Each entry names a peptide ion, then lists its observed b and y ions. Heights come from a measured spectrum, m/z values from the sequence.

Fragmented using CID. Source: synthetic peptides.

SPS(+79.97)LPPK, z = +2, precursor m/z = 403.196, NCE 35
147.113   140 [y1]
185.092   70 [b2]
227.655   70 [y4(2+)]
244.166   150 [y2]
311.154   80 [y5(2+)]
341.218   999 [y3]
352.090   220 [b3]
454.302   100 [y4]
465.174   350 [b4]
562.227   210 [b5]
621.301   20 [y5]
659.280   180 [b6]

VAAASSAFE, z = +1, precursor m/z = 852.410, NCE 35
295.129   31 [y2]
313.187   20 [b4]
400.219   51 [b5]
453.198   184 [y4]
487.251   112 [b6]
540.230   683 [y5]
558.288   612 [b7]
611.267   133 [y6]
682.304   235 [y7]
705.357   999 [b8]
753.341   20 [y8]

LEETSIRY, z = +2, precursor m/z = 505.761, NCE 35
182.081   511 [y1]
243.134   511 [b2]
338.182   232 [y2]
372.177   163 [b3]
384.698   46 [y6(2+)]
415.224   372 [b7(2+)]
449.219   70 [y7(2+)]
451.266   232 [y3]
473.224   441 [b4]
538.298   209 [y4]
560.256   46 [b5]
639.346   349 [y5]
673.340   46 [b6]
768.389   999 [y6]
829.441   511 [b7]
897.431   70 [y7]

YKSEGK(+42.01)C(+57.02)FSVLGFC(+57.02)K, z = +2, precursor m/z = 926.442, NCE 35
292.166   170 [b2]
307.143   210 [y2]
379.198   80 [b3]
448.203   10 [b7(2+)]
454.212   150 [y3]
479.247   10 [y8(2+)]
508.240   120 [b4]
511.233   719 [y4]
565.262   10 [b5]
614.787   10 [b10(2+)]
624.317   719 [y5]
644.315   20 [y10(2+)]
671.329   30 [b11(2+)]
672.826   50 [y11(2+)]
699.840   50 [b12(2+)]
723.386   280 [y6]
735.367   360 [b6]
737.347   40 [y12(2+)]
773.374   40 [b13(2+)]
780.863   90 [y13(2+)]
810.418   519 [y7]
844.910   330 [y14(2+)]
853.389   20 [b14(2+)]
895.398   210 [b7]
957.486   320 [y8]
1042.466   280 [b8]
1117.517   729 [y9]
1129.498   120 [b9]
1228.567   330 [b10]
1287.622   190 [y10]
1341.651   609 [b11]
1344.644   799 [y11]
1398.672   110 [b12]
1473.687   310 [y12]
1545.741   320 [b13]
1560.719   999 [y13]
1705.771   40 [b14]

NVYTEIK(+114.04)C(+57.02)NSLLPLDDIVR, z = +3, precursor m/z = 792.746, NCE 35
377.182   60 [b3]
387.271   20 [y3]
414.235   250 [y7(2+)]
470.777   60 [y8(2+)]
478.230   20 [b4]
502.298   20 [y4]
607.272   60 [b5]
617.325   60 [y5]
618.788   20 [b9(2+)]
662.304   60 [b10(2+)]
707.872   30 [y12(2+)]
718.846   90 [b11(2+)]
720.356   190 [b6]
730.409   40 [y6]
775.388   180 [b12(2+)]
827.462   999 [y7]
828.941   420 [y13(2+)]
885.483   40 [y14(2+)]
940.546   200 [y8]
950.004   30 [y15(2+)]
962.494   50 [b7]
1000.528   70 [y16(2+)]
1053.630   50 [y9]
1122.525   10 [b8]
1140.662   10 [y10]
1436.684   20 [b11]
1549.768   50 [b12]

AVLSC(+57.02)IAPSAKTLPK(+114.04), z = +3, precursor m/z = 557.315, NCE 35
171.113   85 [b2]
261.156   49 [y1]
284.197   73 [b3]
350.721   12 [y5(2+)]
358.208   366 [y2]
371.229   73 [b4]
386.240   24 [y6(2+)]
429.756   37 [y7(2+)]
471.293   37 [y3]
478.282   475 [y8(2+)]
513.801   207 [y9(2+)]
531.260   195 [b5]
549.802   24 [b11(2+)]
570.343   37 [y10(2+)]
572.340   49 [y4]
600.326   49 [b12(2+)]
644.344   73 [b6]
650.358   256 [y11(2+)]
656.868   110 [b13(2+)]
693.874   524 [y12(2+)]
700.435   24 [y5]
705.395   49 [b14(2+)]
715.381   171 [b7]
750.416   999 [y13(2+)]
771.472   37 [y6]
799.950   37 [y14(2+)]
955.557   73 [y8]
1026.594   12 [y9]

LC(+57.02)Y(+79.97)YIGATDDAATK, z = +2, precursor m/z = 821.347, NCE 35
248.160   10 [y2]
274.122   40 [b2]
319.198   40 [y3]
390.235   90 [y4]
425.201   10 [y9(2+)]
481.743   20 [y10(2+)]
505.262   80 [y5]
517.152   140 [b3]
563.275   30 [y11(2+)]
620.289   120 [y6]
680.215   320 [b4]
684.790   80 [y12(2+)]
721.336   430 [y7]
764.805   230 [y13(2+)]
792.373   290 [y8]
793.299   629 [b5]
849.395   999 [y9]
850.320   300 [b6]
921.358   260 [b7]
962.479   300 [y10]
1022.405   80 [b8]
1125.542   210 [y11]
1137.432   120 [b9]
1252.459   40 [b10]
1323.496   40 [b11]
1368.572   170 [y12]
1394.533   20 [b12]
1495.581   40 [b13]
1528.603   10 [y13]

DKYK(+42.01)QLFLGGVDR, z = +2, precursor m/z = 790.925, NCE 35
244.129   40 [b2]
290.146   50 [y2]
382.208   30 [y7(2+)]
389.214   100 [y3]
407.193   80 [b3]
409.724   60 [b6(2+)]
438.751   30 [y8(2+)]
446.236   160 [y4]
483.258   40 [b7(2+)]
502.780   40 [y9(2+)]
503.257   639 [y5]
568.311   30 [b9(2+)]
577.298   240 [b4]
587.833   90 [y10(2+)]
616.341   559 [y6]
646.356   150 [b11(2+)]
669.364   200 [y11(2+)]
705.357   300 [b5]
733.412   729 [y12(2+)]
763.410   999 [y7]
818.441   270 [b6]
876.494   629 [y8]
965.509   220 [b7]
1004.552   669 [y9]
1078.593   400 [b8]
1135.615   160 [b9]
1174.658   440 [y10]
1192.636   40 [b10]
1291.704   50 [b11]
1337.721   490 [y11]
1406.731   240 [b12]

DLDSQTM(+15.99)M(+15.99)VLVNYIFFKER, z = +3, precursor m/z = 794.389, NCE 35
229.118   40 [b2]
304.162   10 [y2]
344.145   110 [b3]
363.700   10 [y5(2+)]
420.242   20 [y6(2+)]
431.177   70 [b4]
432.257   30 [y3]
501.774   30 [y7(2+)]
559.236   90 [b5]
579.325   40 [y4]
608.330   100 [y9(2+)]
660.284   50 [b6]
664.872   100 [y10(2+)]
714.406   50 [y11(2+)]
726.393   70 [y5]
807.319   20 [b7]
839.477   40 [y6]
861.441   320 [y13(2+)]
911.965   839 [y14(2+)]
954.354   20 [b8]
975.994   380 [y15(2+)]
1002.541   30 [y7]
1019.510   939 [y16(2+)]
1053.423   20 [b9]
1077.024   999 [y17(2+)]
1104.024   10 [b18(2+)]
1116.584   40 [y8]
1215.652   10 [y9]
1328.736   10 [y10]

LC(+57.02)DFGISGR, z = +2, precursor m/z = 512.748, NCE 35
175.119   20 [y1]
232.140   40 [y2]
274.122   280 [b2]
319.172   310 [y3]
376.190   20 [y7(2+)]
389.149   210 [b3]
432.257   60 [y4]
456.206   170 [y8(2+)]
489.278   290 [y5]
536.217   70 [b4]
593.239   50 [b5]
636.346   240 [y6]
706.323   170 [b6]
751.373   999 [y7]
793.355   30 [b7]
911.404   70 [y8]

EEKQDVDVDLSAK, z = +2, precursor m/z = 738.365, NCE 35
418.266   40 [y4]
515.246   10 [b4]
533.293   20 [y5]
609.322   80 [y11(2+)]
630.273   10 [b5]
632.361   50 [y6]
665.312   20 [b12(2+)]
673.844   50 [y12(2+)]
729.341   999 [b6]
747.388   40 [y7]
844.368   20 [b7]
846.457   40 [y8]
961.484   70 [y9]
1058.464   20 [b9]
1089.542   40 [y10]

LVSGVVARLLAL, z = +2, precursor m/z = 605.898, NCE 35
203.139   180 [y2]
213.160   30 [b2]
300.192   10 [b3]
316.223   30 [y3]
357.213   30 [b4]
391.748   40 [b8(2+)]
427.795   30 [y8(2+)]
429.307   40 [y4]
448.290   160 [b9(2+)]
456.282   120 [b5]
499.821   30 [y10(2+)]
504.832   490 [b10(2+)]
540.350   999 [b11(2+)]
549.356   20 [y11(2+)]
555.350   80 [b6]
585.408   90 [y5]
626.387   40 [b7]
656.445   110 [y6]
755.514   190 [y7]
782.488   90 [b8]
854.582   20 [y8]
895.572   230 [b9]
911.604   30 [y9]
998.636   130 [y10]
1008.656   619 [b10]
1079.693   40 [b11]

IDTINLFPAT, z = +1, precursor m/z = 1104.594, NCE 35
435.224   30 [y4]
548.308   90 [y5]
557.293   60 [b5]
662.351   30 [y6]
670.377   60 [b6]
775.435   10 [y7]
817.445   999 [b7]
876.483   20 [y8]
914.498   20 [b8]
985.535   350 [b9]
991.509   10 [y9]